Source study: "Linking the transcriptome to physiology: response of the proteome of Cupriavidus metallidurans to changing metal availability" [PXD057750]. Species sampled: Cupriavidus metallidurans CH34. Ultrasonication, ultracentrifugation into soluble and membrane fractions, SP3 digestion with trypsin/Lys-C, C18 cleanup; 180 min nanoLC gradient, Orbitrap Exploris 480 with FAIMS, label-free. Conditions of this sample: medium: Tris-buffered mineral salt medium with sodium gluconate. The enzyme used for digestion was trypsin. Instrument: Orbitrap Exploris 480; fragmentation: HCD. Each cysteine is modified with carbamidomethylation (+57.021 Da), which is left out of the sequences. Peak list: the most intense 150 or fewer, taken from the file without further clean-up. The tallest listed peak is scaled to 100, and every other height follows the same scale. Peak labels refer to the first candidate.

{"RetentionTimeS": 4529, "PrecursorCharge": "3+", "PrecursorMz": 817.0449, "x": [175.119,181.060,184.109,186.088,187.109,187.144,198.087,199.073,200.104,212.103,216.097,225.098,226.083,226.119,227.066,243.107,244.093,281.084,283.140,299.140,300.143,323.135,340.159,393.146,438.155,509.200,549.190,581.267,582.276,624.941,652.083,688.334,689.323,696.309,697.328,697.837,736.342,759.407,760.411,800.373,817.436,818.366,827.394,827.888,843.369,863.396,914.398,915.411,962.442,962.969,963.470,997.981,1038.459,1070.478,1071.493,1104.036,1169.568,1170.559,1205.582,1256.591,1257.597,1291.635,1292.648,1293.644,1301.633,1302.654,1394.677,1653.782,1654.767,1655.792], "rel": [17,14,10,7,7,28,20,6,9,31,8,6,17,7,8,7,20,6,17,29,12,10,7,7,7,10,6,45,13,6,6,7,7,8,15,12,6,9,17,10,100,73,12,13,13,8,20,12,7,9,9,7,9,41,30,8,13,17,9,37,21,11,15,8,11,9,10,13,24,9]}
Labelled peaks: 175.119 y1, 581.267 y5, 696.309 y6, 843.369 y7, 914.398 y8, 1070.478 y10, 1169.568 y11, 1256.591 y12, 697.328 y13(2+), 1653.782 y15, 827.394 y15(2+), 962.442 y19(2+), 997.981 y20(2+), 244.093 b2, 688.334 y13-H2O(2+), 226.083 b2-H2O, 227.066 b2-NH3, 323.135 b3-H2O, 438.155 b4-NH3, 509.200 b5-NH3, 1038.459 b11-H2O, 216.097 a2, 184.109 int PN-CO, 186.088 int NA, 187.109 int SV, 200.104 int AGA, 212.103 int PN, 225.098 int HS, 243.107 int NAG, 283.140 int PNA, 340.159 int PNAG, 582.276 y5 M+1, 1257.597 y12 M+1
ID: QDPNAGAAAPYHSVGVAFDGYGER, 0.99
Monoisotopic mass: 2448.1095 Da; Error: +1.4 ppm; Bonds covered: 13 of 23; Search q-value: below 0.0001; Taxon: Cupriavidus metallidurans; Residues the ladder does not order: Q1-D2, P3-N4, G6-A9, P10-Y11, G15-V16, G20-E23